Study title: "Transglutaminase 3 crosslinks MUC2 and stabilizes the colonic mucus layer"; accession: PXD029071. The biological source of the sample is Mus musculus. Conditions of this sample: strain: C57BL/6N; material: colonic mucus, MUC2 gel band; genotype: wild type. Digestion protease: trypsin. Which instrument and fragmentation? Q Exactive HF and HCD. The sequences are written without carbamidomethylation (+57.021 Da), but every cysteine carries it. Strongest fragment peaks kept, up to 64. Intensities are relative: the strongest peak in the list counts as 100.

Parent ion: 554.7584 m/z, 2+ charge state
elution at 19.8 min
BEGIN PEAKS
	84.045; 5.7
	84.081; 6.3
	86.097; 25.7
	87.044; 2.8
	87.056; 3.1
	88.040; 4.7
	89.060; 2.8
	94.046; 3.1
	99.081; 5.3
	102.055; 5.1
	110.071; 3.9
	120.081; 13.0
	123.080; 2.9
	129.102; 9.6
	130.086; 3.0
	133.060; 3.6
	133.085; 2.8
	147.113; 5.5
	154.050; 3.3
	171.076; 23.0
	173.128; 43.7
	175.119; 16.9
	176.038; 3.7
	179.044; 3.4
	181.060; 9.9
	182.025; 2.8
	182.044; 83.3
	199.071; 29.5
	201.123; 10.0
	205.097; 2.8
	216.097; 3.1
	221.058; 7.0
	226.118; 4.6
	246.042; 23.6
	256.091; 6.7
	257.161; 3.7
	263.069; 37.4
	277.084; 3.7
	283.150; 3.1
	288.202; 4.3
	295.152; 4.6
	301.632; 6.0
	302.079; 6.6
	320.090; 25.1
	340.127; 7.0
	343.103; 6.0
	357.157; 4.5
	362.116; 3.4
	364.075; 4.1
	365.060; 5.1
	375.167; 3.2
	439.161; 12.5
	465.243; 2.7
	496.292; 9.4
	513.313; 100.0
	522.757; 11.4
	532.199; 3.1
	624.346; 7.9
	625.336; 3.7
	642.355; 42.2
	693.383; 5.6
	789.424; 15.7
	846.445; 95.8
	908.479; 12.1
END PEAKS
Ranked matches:
* DM(+15.99)GFEPQIR, 99%
Elemental formula: C47H73N13O16S
Monoisotopic mass: 1107.5019 Da
Share of listed intensity explained: 57%
Observed mass: 1107.502 Da
Cleavage: one end was not made by the enzyme
Peaks accounted for:
513.313  y4
846.445  y7
642.355  y5
263.069  b2
199.071  b2-CH4SO
86.097  immonium L/I
320.090  b3
175.119  y1
789.424  y6
120.081  immonium F
522.757  p-CH4SO(2+)
496.292  y4-NH3
624.346  y5-H2O
256.091  b3-CH4SO
302.079  b3-H2O
84.045  immonium E-H2O
102.055  immonium E
88.040  a1
226.118  int. PQ
288.202  y2
257.161  y4(2+)
532.199  b5-CH4SO
205.097  int. GF